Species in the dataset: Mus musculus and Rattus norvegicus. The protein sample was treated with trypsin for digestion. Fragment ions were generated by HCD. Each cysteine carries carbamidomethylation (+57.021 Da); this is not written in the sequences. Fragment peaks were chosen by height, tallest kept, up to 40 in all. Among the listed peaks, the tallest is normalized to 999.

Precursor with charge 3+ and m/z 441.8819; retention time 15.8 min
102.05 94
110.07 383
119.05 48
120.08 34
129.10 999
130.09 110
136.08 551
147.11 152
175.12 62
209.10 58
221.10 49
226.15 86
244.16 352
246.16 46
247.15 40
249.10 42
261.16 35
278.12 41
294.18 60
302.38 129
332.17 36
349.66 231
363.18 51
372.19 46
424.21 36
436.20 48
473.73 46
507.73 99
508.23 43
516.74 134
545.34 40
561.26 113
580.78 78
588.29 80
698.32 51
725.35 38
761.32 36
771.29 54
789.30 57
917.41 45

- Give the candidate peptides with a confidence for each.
  YKGSYHTNEPK
Estimated confidence: high
Runners-up: none

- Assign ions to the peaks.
  102.05: E immonium, 110.07: H immonium, 129.10: y1-H2O, 130.09: y1-NH3, 136.08: Y immonium, 147.11: y1, 226.15: y2-H2O, 244.16: y2, 363.18: y6 2+, 507.73: y9-H2O 2+, 508.23: y9-NH3 2+, 516.74: y9 2+, 580.78: y10 2+, 588.29: y5, 725.35: y6